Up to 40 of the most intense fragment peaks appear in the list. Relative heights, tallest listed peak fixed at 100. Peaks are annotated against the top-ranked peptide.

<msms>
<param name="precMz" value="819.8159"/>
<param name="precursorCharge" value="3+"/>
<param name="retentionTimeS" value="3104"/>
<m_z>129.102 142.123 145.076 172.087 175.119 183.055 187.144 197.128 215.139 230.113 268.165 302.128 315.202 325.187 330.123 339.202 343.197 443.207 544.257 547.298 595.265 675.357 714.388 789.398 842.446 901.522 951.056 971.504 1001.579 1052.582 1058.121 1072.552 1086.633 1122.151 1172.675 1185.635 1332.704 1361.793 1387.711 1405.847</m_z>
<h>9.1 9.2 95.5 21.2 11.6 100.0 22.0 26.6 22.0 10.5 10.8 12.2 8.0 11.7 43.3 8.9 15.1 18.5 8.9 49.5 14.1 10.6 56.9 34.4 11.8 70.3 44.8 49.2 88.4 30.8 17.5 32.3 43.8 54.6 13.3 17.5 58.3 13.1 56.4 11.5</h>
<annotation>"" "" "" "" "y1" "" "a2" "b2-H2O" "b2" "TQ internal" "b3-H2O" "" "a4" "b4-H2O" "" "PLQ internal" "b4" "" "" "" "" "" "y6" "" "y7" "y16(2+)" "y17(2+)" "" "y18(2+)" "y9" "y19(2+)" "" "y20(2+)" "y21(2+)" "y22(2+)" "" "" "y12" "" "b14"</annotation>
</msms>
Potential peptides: {"LTAGLTVGQVRPLVPLQPVTQNR": "99%"}
PTMs: none; Molecular formula: C109H189N33O31; Monoisotopic mass: 2456.4227 Da; Precursor error: +1.3 ppm; Intensity explained: 49%; Cleavages seen: 12 of 22; Protein match: Plakophilin-2 (PKP2, Q99959); Location: 262-284; Species: Homo sapiens; Termini: one end was not made by the enzyme; Order not shown by the fragments: G8-R11, P12-V14, P15-L16, P18-N22

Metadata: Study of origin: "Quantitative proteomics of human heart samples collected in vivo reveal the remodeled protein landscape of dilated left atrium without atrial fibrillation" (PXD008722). Sample: Homo sapiens. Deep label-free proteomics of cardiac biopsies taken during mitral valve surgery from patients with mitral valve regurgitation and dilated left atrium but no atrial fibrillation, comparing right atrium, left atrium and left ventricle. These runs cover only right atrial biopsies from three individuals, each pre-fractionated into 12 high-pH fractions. Conditions of this sample: material: right atrium biopsy; clinical group: mitral valve regurgitation; fraction: 7. enzyme=trypsin. Mass spectrometer Q Exactive, fragmentation HCD.